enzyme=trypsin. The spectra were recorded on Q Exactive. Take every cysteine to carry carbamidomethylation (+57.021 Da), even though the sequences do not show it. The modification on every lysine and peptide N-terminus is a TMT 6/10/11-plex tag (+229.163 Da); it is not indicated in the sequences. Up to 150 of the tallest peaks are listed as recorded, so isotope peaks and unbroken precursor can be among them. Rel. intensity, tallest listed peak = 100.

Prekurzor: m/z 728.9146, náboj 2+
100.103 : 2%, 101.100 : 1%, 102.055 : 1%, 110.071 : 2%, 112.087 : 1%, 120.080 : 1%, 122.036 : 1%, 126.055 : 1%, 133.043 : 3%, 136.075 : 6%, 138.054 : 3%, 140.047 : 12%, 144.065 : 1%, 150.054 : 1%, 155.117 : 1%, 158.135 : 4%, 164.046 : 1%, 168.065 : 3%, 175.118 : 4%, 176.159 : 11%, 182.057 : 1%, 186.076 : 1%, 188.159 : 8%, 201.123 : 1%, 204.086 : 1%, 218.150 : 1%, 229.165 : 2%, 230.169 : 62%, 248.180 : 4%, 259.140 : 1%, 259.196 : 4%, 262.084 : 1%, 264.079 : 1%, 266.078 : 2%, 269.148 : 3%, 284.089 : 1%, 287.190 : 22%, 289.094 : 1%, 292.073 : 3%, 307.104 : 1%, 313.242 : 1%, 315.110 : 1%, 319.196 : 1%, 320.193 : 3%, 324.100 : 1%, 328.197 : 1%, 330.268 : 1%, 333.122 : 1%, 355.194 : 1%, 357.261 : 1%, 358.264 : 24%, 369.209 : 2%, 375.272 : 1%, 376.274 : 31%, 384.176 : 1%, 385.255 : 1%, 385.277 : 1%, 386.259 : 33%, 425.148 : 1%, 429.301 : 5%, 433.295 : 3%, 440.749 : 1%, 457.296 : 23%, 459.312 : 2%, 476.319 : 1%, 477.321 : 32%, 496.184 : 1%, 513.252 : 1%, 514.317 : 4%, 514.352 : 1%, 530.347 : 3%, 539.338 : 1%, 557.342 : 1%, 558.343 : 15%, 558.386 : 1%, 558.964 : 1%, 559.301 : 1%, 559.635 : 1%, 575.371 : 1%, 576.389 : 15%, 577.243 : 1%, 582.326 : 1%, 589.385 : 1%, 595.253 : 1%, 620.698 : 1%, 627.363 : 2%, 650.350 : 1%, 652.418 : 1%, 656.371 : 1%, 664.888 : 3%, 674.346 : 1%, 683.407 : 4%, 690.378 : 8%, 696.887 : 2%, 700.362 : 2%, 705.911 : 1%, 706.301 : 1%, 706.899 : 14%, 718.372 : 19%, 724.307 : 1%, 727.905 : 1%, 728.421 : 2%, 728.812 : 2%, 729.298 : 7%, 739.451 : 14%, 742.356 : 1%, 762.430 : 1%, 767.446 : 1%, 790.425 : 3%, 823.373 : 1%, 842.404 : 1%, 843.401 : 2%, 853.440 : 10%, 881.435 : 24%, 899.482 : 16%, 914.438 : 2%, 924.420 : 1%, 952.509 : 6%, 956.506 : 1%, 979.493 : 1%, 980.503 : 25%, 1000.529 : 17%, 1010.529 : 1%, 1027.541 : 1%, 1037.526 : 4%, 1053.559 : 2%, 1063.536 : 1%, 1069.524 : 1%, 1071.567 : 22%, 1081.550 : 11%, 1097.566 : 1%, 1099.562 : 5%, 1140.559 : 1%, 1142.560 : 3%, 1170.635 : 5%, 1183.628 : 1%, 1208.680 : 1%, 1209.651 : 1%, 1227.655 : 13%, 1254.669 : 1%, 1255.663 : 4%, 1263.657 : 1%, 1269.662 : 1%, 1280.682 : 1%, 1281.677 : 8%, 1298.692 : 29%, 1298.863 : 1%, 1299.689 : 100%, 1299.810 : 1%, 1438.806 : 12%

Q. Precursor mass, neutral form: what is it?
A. Multiplying (m/z − 1.00728) by 2 gives a neutral mass of 1455.815 Da.

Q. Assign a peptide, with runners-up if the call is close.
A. GVATCYVTK (high, 99%)

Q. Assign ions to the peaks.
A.
m/z 133.043: imm(C(cam))
m/z 136.075: imm(Y)
m/z 201.123: internal-VT
m/z 230.169: cleaved tag
m/z 259.196: a1
m/z 262.084: internal-TC
m/z 287.190: b1
m/z 315.110: internal-ATC-H2O
m/z 324.100: internal-CY
m/z 333.122: internal-ATC
m/z 358.264: a2
m/z 376.274: y1
m/z 386.259: b2
m/z 425.148: internal-TCY
m/z 429.301: a3
m/z 457.296: b3
m/z 459.312: y2-H2O
m/z 477.321: y2
m/z 496.184: internal-ATCY
m/z 530.347: a4
m/z 558.343: b4
m/z 576.389: y3
m/z 690.378: a5
m/z 700.362: b5-H2O
m/z 718.372: b5
m/z 739.451: y4
m/z 853.440: a6
m/z 881.435: b6
m/z 899.482: y5
m/z 952.509: a7
m/z 980.503: b7
m/z 1000.529: y6
m/z 1053.559: y7-H2O
m/z 1063.536: b8-H2O
m/z 1071.567: y7
m/z 1081.550: b8
m/z 1170.635: y8

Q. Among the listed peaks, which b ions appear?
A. b1, b2, b3, b4, b5, b6, b7 and b8.